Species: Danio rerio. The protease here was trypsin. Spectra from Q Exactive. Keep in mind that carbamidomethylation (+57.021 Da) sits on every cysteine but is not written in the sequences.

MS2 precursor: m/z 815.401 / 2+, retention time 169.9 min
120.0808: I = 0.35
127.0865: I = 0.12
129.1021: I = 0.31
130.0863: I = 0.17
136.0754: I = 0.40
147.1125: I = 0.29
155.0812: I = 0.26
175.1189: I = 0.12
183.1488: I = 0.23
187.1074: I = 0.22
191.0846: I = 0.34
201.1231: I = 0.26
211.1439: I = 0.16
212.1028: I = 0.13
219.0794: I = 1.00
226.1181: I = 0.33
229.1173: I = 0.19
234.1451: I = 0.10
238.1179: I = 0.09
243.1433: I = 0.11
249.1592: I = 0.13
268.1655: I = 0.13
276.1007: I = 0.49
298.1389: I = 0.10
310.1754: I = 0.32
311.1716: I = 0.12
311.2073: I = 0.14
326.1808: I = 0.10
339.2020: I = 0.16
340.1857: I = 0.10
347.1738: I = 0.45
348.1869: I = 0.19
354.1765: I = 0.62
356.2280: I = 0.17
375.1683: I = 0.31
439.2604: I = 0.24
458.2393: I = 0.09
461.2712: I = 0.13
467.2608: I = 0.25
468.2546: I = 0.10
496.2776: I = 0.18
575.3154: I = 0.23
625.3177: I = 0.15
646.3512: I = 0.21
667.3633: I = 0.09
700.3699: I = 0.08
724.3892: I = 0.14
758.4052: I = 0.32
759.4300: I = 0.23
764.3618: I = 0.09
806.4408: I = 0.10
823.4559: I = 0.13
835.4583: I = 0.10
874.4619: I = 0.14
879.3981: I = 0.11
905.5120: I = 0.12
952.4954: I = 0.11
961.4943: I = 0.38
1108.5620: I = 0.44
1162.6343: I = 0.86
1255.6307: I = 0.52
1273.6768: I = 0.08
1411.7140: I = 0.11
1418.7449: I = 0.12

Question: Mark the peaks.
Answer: 120.0808 (immonium F), 129.1021 (y1-H2O), 130.0863 (y1-NH3), 147.1125 (y1), 155.0812 (b2-CH4SO), 191.0846 (a2), 212.1028 (b3-CH4SO), 219.0794 (b2), 234.1451 (y2), 276.1007 (b3), 311.1716 (b4-CH4SO), 347.1738 (a4), 348.1869 (y3), 375.1683 (b4), 458.2393 (b5-CH4SO), 461.2712 (y4), 575.3154 (y5), 646.3512 (y6), 759.4300 (y7), 874.4619 (y8), 961.4943 (y9), 1108.5620 (y10), 1255.6307 (y11), 1411.7140 (y13)

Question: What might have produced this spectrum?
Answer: {"M[+15.9949]AGVFFSDLANLNSK": 0.99}
Probable co-eluting peptide: LPGAQPLEVVESVYK (2+, m/z 814.95): 211.1439 (b2), 268.1655 (b3), 310.1754 (y2), 339.2020 (b4), 467.2608 (b5), 496.2776 (y4), 625.3177 (y5), 724.3892 (y6), 806.4408 (b8), 823.4559 (y7), 905.5120 (b9), 952.4954 (y8), 1162.6343 (y10), 1418.7449 (y13)